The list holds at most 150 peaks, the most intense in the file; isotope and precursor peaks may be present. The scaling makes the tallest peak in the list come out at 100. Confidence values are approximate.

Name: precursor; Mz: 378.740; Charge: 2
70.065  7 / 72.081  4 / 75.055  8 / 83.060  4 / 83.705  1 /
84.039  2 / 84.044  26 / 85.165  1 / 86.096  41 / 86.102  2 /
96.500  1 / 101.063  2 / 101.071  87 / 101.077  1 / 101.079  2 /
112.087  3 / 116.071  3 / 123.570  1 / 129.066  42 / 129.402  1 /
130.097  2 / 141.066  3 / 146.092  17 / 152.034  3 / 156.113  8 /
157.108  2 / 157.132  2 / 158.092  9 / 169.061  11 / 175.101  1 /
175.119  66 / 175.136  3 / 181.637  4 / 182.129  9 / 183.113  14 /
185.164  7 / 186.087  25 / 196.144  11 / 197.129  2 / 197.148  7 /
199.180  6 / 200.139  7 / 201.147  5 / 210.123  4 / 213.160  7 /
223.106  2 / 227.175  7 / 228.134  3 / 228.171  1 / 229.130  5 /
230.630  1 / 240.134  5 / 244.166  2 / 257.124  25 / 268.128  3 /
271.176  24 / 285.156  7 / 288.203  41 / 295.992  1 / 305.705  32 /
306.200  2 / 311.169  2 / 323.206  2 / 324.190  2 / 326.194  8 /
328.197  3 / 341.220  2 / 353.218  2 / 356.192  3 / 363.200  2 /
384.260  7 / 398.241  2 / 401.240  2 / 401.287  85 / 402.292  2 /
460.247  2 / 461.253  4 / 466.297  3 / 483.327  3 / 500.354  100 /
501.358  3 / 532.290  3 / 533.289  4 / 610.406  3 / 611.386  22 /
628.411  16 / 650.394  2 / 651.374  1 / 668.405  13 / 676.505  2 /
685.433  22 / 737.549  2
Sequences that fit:
- AGQVILR	firm
Formula: C33H61N11O9 | Calculated monoisotopic mass: 755.4654 Da | Intensity explained: 75% | Bonds covered: 6 of 6 | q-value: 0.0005 | Order taken from the database: none
Fragment ions: 72.081 immonium V, 84.044 immonium Q-NH3, 86.096 immonium L/I, 101.071 a2+, 112.087 immonium R-NH3, 129.066 b2+, 157.108 y1-H2O+, 158.092 y1-NH3+, 175.119 y1+, 185.164 internal-VI-CO, 186.087 internal-GQ, 199.180 internal-IL-CO, 200.139 internal-QV-CO, 213.160 internal-VI, 227.175 internal-IL, 228.134 internal-QV, 229.130 a3+, 257.124 b3+, 271.176 y2-NH3+, 285.156 internal-GQV, 288.203 y2+, 306.200 y5-NH3++, 328.197 a4+, 341.220 internal-QVI, 356.192 b4+, 384.260 y3-NH3+, 398.241 internal-GQVI, 401.287 y3+, 402.292 y3+ iso1, 483.327 y4-NH3+, 500.354 y4+, 501.358 y4+ iso1, 611.386 y5-NH3+, 628.411 y5+, 668.405 y6-NH3+, 685.433 y6+

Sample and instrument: Source species: Arabidopsis thaliana. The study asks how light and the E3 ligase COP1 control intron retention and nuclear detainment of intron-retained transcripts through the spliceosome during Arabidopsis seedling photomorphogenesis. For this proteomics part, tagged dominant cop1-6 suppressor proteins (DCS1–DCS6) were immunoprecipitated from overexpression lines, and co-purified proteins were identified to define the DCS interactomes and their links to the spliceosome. Protease for the digest: trypsin. Acquisition: HCD on Orbitrap Fusion.